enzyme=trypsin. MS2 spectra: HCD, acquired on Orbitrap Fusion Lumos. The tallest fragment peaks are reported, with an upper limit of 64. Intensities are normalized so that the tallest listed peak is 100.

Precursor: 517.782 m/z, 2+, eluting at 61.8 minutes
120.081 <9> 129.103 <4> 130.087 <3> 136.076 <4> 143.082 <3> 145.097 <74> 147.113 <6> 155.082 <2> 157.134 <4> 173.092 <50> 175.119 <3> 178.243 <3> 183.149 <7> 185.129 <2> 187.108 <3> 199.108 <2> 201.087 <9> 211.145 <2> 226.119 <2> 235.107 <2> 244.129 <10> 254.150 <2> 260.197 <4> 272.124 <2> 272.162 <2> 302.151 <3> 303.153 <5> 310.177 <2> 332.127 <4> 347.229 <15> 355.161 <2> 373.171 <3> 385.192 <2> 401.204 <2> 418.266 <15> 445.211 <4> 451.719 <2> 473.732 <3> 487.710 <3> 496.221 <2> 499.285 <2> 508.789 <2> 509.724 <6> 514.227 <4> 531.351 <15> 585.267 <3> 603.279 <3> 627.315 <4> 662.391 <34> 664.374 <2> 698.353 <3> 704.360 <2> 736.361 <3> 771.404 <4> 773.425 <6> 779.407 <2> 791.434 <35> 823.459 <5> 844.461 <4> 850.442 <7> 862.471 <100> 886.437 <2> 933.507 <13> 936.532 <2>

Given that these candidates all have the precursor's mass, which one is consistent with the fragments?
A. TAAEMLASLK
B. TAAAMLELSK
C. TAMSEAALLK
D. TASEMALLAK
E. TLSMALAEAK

A

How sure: very high
Fragment ions:
| m/z | ion |
|---|---|
| 862.471 | y8 |
| 145.097 | a2 |
| 173.092 | b2 |
| 791.434 | y7 |
| 662.391 | y6 |
| 418.266 | y4 |
| 531.351 | y5 |
| 347.229 | y3 |
| 933.507 | y9 |
| 244.129 | b3 |
| 201.087 | internal-AE |
| 147.113 | y1 |
| 773.425 | y7-18 |
| 129.103 | y1-18 |
| 332.127 | internal-AEM |
| 157.134 | internal-LA-28 |
| 260.197 | y2 |
| 445.211 | internal-AEML |
| 844.461 | y8-18 |
| 373.171 | b4 |
| 130.087 | y1-17 |
| 143.082 | internal-AA |
| 226.119 | b3-18 |
| 355.161 | b4-18 |
| 155.082 | b2-18 |
| 272.124 | internal-AAE |
| 185.129 | internal-LA |
| 254.150 | internal-LAS-18 |
| 272.162 | internal-LAS |